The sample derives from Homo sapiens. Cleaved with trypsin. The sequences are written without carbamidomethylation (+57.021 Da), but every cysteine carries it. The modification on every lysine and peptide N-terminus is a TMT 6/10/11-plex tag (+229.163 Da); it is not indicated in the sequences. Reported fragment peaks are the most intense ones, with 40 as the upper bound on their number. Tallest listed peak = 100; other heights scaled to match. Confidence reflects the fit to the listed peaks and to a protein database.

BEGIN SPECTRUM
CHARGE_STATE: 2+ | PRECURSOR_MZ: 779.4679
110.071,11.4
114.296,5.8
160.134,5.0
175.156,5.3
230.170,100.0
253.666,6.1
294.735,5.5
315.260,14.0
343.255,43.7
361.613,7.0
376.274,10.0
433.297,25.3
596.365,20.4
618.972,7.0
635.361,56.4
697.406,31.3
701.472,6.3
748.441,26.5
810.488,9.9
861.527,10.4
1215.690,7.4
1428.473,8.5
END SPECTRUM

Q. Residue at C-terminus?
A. K, lysine.

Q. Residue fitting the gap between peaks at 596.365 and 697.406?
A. Between the peaks lies a gap of 101.041, matching threonine (T), for which the residue mass is 101.048.

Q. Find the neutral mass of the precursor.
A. Using (m/z − 1.00728) × 2, the mass is 1556.921 Da.

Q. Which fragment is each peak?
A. 230.170 intact tag | 315.260 a1 | 343.255 b1 | 376.274 y1 | 433.297 y2 | 596.365 y3 | 635.361 b3 | 697.406 y4 | 748.441 b4 | 810.488 y5 | 861.527 b5 | 1215.690 y8

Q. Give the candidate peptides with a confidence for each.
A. LYEIITYGK
Assignment confidence: high

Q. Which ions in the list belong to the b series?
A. b1, b3, b4 and b5.

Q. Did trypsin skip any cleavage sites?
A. It has none.